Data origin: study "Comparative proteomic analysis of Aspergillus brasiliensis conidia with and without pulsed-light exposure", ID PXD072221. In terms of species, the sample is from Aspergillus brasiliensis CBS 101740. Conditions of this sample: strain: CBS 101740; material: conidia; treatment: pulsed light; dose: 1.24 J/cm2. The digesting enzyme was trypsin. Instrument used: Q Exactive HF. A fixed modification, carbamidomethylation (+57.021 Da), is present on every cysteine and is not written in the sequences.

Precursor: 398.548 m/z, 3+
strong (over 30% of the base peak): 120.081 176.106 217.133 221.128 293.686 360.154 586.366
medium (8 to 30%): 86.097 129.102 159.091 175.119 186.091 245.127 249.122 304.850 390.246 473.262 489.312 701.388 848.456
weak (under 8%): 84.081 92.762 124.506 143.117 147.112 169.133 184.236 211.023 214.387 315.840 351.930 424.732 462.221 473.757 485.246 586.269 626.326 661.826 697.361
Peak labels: 84.081 [Imm-K-NH3], 120.081 [Imm-F], 175.119 [y1], 217.133 [int(PF-CO)], 221.128 [a2], 245.127 [int(PF)], 249.122 [b2], 293.686 [y5²⁺], 315.840 [y8³⁺], 360.154 [int(PFD)], 390.246 [y3], 424.732 [y7²⁺], 473.262 [y8²⁺], 489.312 [y4], 586.366 [y5], 701.388 [y6], 848.456 [y7]
Possible sequences:
1. FTPFDPVSKR (high, 99%)
Modifications: none | Formula: C56H84N14O15 | Explained intensity: 69% | Cleavages seen: 7 of 9 | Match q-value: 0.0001 | Observed mass: 1192.622 Da